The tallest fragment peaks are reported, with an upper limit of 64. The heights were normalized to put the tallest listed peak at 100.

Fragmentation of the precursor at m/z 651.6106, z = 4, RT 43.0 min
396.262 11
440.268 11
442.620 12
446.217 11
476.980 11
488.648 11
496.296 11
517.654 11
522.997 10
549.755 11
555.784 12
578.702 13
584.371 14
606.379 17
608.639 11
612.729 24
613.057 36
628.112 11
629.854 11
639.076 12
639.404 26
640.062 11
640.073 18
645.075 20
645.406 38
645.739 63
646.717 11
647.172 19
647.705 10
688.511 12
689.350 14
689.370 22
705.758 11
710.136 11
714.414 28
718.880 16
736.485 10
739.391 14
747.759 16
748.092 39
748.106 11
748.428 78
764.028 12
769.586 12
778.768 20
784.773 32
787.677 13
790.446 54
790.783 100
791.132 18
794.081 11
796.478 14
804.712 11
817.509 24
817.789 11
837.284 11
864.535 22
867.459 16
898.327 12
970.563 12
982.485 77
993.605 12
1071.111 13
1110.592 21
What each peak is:
y7+ 867.459
y8+ 982.485
y9+ 1110.592
y9++ 555.784
y12++ 689.370
y17++ 970.563
y20+++ 747.759
y21+++ 790.446
y22++++ 629.854
y20+++ isotope 748.092
y20+++ 2nd isotope 748.428
y21+++ isotope 790.783
Proposed peptide: SFQTSLPRLPVPAVKDTVSRYLE, 90%
Mods: none | Share of listed intensity explained: 35% | Protein: Carnitine O-palmitoyltransferase 1, liver isoform (Cpt1a, P97742) | Location: 166-188 | Measured neutral mass: 2602.413 Da | Order taken from the database: T4-L6, P7-V11, P12-V14, T17-E23

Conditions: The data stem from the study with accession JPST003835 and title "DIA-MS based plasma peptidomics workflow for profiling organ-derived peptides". Sampled organism(s): Mus musculus. Sample details: material: liver; extract: endogenous peptide extract. Digestion enzyme: none used. Acquisition instrument: timsTOF HT.